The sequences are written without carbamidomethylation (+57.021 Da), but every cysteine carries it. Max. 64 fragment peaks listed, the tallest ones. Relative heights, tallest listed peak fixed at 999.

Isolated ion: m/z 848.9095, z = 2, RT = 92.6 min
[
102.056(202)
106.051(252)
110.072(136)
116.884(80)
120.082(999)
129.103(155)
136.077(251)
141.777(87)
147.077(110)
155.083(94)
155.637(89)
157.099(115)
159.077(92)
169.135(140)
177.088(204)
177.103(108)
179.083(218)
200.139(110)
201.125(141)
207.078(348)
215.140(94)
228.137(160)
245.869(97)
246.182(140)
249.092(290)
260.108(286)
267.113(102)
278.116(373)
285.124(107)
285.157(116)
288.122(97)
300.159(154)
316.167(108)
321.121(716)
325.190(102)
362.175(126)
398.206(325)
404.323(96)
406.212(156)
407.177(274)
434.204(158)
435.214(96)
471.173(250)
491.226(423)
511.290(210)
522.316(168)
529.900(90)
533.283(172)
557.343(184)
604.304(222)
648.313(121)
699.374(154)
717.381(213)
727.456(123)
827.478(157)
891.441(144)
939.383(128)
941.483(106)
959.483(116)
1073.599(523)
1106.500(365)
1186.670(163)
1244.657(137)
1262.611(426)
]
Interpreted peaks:
106.05: y1 +S
177.09: y2 +A
249.09: b2 +TM[Oxidation]
362.18: b3 +L
491.23: b4 +E
604.30: b5 +L
717.38: b6 +L
959.48: b8 +NQ
159.08: y2-H2O
288.12: y3-H2O
699.37: b6-H2O
941.48: b8-H2O
102.06: immonium E
120.08: immonium F
Proposed sequence: TM[Oxidation]LELLNQLDGFEAS
Confidence: 99%
Calculated mass: 1695.8026 Da
Error: +1.1 ppm
Backbone bonds with an ion: 8 of 14
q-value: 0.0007
Peptide ends: one end was not made by the enzyme
Residues whose order the peaks leave open: T1-M2, N7-Q8, L9-E13

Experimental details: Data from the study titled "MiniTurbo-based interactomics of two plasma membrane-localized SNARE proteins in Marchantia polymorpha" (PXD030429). The sample derives from Marchantia polymorpha. Protease for the digest: trypsin. Acquired on Q Exactive with HCD.